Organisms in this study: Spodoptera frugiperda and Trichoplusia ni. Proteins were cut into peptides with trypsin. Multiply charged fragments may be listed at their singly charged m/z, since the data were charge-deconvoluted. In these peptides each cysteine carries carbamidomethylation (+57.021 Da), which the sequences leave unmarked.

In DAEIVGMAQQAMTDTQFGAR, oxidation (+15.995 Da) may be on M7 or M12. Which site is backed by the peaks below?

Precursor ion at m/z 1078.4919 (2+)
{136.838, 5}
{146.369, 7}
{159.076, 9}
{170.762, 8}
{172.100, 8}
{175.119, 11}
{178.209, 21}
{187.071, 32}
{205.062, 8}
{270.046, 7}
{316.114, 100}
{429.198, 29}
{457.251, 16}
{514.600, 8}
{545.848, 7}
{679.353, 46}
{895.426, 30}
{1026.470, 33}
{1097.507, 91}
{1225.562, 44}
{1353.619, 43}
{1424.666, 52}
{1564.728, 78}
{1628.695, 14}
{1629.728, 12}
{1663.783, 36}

Site assignment: M7 (DAEIVGM(ox)AQQAMTDTQFGAR). M7 fits y11 at 1225.562, y12 at 1353.619 and y13 at 1424.666; the alternative, M12, fails to.

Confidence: confident, 99%
Explained peaks:
159.08  a2
175.12  y1
187.07  b2
316.11  b3
429.20  b4
679.35  y6
895.43  y8
1026.47  y9
1097.51  y10
1225.56  y11
1353.62  y12
1424.67  y13
1663.78  y16-CH4SO